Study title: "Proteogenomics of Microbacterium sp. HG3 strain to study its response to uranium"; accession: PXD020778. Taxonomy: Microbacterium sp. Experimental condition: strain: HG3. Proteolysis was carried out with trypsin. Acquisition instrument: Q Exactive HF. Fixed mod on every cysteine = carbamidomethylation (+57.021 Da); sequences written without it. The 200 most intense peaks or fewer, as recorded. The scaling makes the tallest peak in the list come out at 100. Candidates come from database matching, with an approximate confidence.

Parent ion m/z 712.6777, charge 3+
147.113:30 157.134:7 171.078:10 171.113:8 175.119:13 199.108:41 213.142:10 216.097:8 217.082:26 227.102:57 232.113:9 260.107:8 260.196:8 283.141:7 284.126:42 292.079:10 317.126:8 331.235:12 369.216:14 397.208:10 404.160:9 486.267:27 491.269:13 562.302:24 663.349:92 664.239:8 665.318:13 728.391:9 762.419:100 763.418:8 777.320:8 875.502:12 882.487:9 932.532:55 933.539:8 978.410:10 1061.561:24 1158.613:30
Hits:
- TDMCVGIGGSPEGIVTACAIK: 99%
PTMs: only the fixed ones | Chemical formula: C88H150N24O31S3 | Bond coverage: 14 of 20 | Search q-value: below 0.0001 | Source protein: Fructose-1,6-bisphosphatase (glpX, A0A147ETJ3) | Location: 215-235
Peak identities:
762.419  y(7)
663.349  y(6)
227.102  internal PE
932.532  y(9)
284.126  internal PEG
199.108  internal PE-CO
147.113  y(1)
1158.613  y(11)
217.082  b(2)
1061.561  y(10)
562.302  y(5)
491.269  y(4)
331.235  y(3)
875.502  y(8)
397.208  internal PEGI
978.410  b(10)
292.079  internal MC
232.113  internal CV-CO
728.391  y(15)-NH3^2
404.160  internal TACA
933.539  y(9)+i
260.196  y(2)
763.418  y(7)+i
171.113  internal GI
777.320  b(7)
260.107  internal CV
664.239  b(6)
317.126  internal CVG